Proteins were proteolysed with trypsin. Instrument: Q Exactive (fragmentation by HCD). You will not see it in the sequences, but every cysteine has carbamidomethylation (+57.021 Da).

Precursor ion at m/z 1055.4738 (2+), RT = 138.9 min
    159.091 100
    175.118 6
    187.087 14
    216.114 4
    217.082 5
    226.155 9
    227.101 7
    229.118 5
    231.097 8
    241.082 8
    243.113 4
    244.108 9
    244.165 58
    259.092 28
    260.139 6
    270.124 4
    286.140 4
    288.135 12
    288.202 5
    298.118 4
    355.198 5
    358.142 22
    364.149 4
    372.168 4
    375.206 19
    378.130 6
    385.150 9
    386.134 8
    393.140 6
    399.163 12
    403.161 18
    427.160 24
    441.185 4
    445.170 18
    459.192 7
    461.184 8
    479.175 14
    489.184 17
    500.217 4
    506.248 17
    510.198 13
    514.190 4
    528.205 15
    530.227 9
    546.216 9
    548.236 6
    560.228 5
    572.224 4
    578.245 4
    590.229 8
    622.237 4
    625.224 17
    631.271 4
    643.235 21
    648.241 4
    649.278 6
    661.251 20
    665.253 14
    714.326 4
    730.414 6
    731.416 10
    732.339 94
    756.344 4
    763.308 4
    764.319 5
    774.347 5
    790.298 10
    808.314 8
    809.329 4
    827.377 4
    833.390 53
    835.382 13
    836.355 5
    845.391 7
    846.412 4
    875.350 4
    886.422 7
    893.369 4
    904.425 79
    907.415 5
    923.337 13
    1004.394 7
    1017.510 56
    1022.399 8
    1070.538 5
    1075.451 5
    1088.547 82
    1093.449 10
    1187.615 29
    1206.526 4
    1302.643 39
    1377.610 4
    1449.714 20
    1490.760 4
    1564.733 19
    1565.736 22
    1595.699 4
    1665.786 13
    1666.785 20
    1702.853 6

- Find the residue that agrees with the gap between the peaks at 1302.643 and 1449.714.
  They sit 147.071 apart, and that matches phenylalanine (F) (residue mass 147.068).

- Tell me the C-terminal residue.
  K, that is, lysine.

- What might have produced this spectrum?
  EEWTDFDVAIATPEMMPK (confidence 99%)

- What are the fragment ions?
  y2 = 244.165, y3 = 375.206, y4 = 506.248, y6 = 732.339, y7 = 833.390, y8 = 904.425, y9 = 1017.510, y10 = 1088.547, y11 = 1187.615, y12 = 1302.643, y13 = 1449.714, y14 = 1564.733, y15 = 1665.786, b2 = 259.092, b3 = 445.170, b4 = 546.216, b5 = 661.251, b6 = 808.314, b7 = 923.337, b8 = 1022.399, b9 = 1093.449, b10 = 1206.526, y2-H2O = 226.155, y6-H2O = 714.326, y8-H2O = 886.422, y10-H2O = 1070.538, b2-H2O = 241.082, b3-H2O = 427.160, b4-H2O = 528.205, b5-H2O = 643.235, b6-H2O = 790.298, b8-H2O = 1004.394, b9-H2O = 1075.451, a2 = 231.097, int TD = 217.082, int PE = 227.101, int WT-CO = 260.139, int WT-H2O = 270.124, int DVA = 286.140, int WT = 288.135, int PEM = 358.142, int TDF = 364.149, int DFD = 378.130, int WTD-H2O = 385.150, int WTD = 403.161, int TPEM = 459.192, int TDFD = 479.175, int PEMM = 489.184, immonium W = 159.091, y14 13C = 1565.736, y15 13C = 1666.785

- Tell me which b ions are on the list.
  b2, b3, b4, b5, b6, b7, b8, b9 and b10.

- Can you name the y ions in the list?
  y2, y3, y4, y6, y7, y8, y9, y10, y11, y12, y13, y14 and y15.